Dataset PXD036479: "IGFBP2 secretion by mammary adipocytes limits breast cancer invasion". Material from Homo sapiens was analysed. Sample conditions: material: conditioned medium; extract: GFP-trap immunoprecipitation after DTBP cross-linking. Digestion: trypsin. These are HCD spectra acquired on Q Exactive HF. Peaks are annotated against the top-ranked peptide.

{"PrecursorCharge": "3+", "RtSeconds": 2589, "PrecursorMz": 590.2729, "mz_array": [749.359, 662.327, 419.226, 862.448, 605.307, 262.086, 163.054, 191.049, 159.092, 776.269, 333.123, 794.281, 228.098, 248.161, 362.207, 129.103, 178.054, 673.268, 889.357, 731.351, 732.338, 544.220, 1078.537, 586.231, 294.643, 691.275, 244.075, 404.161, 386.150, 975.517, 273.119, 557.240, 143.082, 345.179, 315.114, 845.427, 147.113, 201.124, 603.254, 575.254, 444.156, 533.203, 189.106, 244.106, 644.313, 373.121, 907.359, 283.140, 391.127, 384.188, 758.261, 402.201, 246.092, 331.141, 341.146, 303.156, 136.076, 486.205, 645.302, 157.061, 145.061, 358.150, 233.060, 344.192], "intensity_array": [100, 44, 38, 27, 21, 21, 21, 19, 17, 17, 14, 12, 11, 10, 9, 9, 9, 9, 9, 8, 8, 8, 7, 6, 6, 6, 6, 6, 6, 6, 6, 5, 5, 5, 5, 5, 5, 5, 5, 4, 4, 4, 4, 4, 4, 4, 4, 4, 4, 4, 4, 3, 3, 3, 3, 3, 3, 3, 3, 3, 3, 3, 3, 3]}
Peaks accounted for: 147.113 is y1 +K; 248.161 is y2 +T; 362.207 is y3 +N; 419.226 is y4 +G; 605.307 is y5 +W; 303.156 is y5^2; 662.327 is y6 +G; 749.359 is y7 +S; 862.448 is y8 +I; 1078.537 is y10 +CL; 191.049 is b2 +SC; 262.086 is b3 +A; 333.123 is b4 +A; 404.161 is b5 +A; 691.275 is b8 +GTE; 794.281 is b9 +C; 907.359 is b10 +L; 129.103 is y1-18; 344.192 is y3-18; 345.179 is y3-17; 402.201 is y4-17; 294.643 is y5-17^2; 644.313 is y6-18; 645.302 is y6-17; 731.351 is y7-18; 732.338 is y7-17; 244.075 is b3-18; 315.114 is b4-18; 386.150 is b5-18; 544.220 is b7-18; 673.268 is b8-18; 776.269 is b9-18; 889.357 is b10-18; 163.054 is a2; 143.082 is int(AA); 145.061 is int(SG); 201.124 is int(IS); 233.060 is int(EC); 244.106 is int(GW); 246.092 is int(CAA); 273.119 is int(GNT); 331.141 is int(SGW); 358.150 is int(WGN); 391.127 is int(GTEC); 159.092 is imm. W
Possible sequences:
1. SCAAAGTECLISGWGNTK 99%
Theoretical neutral mass: 1767.7920 Da; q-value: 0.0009; Observed mass: 1767.797 Da; Order not shown by the fragments: S1-C2, G6-E8